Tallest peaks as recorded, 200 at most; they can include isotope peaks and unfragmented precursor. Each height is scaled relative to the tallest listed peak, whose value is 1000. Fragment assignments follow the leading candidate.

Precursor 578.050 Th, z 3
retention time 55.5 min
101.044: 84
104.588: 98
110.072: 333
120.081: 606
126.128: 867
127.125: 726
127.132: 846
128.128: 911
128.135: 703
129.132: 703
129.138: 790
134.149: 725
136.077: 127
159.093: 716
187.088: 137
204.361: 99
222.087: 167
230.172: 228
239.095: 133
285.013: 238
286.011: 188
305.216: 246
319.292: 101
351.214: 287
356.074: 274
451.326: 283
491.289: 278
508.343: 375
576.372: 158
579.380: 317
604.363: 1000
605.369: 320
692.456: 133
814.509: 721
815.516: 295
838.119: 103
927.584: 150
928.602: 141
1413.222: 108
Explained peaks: b3 (604.363), tag reporter (128.128), tag reporter (126.128), tag reporter (127.132), tag reporter (129.138), tag reporter (127.125), tag reporter (134.149), b5 (814.509), tag reporter (128.135), tag reporter (129.132), y2 (508.343), b3 M+1 (605.369), b5 M+1 (815.516), y1 (451.326), b2 (491.289), tag ion (305.216), a3 (576.372), b6 (927.584), y4 (692.456)
Peptide: [TMTpro]-EGIPLIILAGK[TMTpro]
Confidence: 0.99
Mods: a TMTpro tag on the N-terminus and a TMTpro tag on K11; Calculated monoisotopic mass: 1731.1155 Da; Protein: Iron-responsive element-binding protein 2 (Ireb2, Q811J3); Protein's organism: Mus musculus; Order not fixed by the main ion series: E1-G2, P4-L5, L8-A9

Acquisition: The material is from Mus musculus. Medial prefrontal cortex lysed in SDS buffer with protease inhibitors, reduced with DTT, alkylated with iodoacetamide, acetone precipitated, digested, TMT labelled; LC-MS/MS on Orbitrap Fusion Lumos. Experimental condition: material: medial prefrontal cortex. Enzyme: trypsin. Tandem mass spectra were obtained on Orbitrap Fusion Lumos.